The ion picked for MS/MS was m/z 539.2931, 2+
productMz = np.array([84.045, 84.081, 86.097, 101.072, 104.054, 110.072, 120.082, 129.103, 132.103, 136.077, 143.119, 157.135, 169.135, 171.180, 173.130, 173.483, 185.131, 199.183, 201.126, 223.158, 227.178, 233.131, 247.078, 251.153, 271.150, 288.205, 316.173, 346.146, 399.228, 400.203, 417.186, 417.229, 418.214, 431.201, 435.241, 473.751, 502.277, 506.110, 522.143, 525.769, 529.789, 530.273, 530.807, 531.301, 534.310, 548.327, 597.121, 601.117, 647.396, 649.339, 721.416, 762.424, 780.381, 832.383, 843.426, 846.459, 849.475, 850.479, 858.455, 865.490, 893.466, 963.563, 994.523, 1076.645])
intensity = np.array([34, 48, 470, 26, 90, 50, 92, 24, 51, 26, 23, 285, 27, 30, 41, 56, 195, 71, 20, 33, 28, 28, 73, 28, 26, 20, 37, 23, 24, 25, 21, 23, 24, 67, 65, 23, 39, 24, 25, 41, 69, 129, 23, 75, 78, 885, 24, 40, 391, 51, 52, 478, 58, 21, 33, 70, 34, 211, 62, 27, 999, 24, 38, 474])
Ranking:
- ALMDVPYRL	99%
PTMs: none
Monoisotopic mass: 1076.5689 Da
Precursor mass error: +2.6 ppm
Share of listed intensity explained: 65%
From protein: Glycogen debranching enzyme (AGL, P35573)
Taxon: Homo sapiens
Peak annotations:
m/z 132.103: y1
m/z 288.205: y2
m/z 548.327: y4
m/z 647.396: y5
m/z 762.424: y6
m/z 893.466: y7
m/z 185.131: b2
m/z 316.173: b3
m/z 431.201: b4
m/z 530.273: b5
m/z 473.751: b8 2+
m/z 531.301: y4-NH3
m/z 157.135: a2
m/z 502.277: a5
m/z 247.078: MD internal
m/z 346.146: MDV internal
m/z 417.229: PYR internal
m/z 86.097: imm. L/I
m/z 104.054: imm. M
m/z 136.077: imm. Y

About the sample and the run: Sample source (organism): Homo sapiens. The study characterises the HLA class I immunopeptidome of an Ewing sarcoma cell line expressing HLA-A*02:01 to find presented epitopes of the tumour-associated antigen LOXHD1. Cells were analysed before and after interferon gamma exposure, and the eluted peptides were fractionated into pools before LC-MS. Sample conditions: run type: fraction series; strain: SK-N-MC expressing HLA-A*02:01; material: cells; health: Ewing sarcoma; treatment: untreated; extract: HLA class I peptides (bb7.2 immunoprecipitation); fraction: 7. Digestion: none; peptides measured without protease treatment. Spectrometer: Orbitrap Fusion.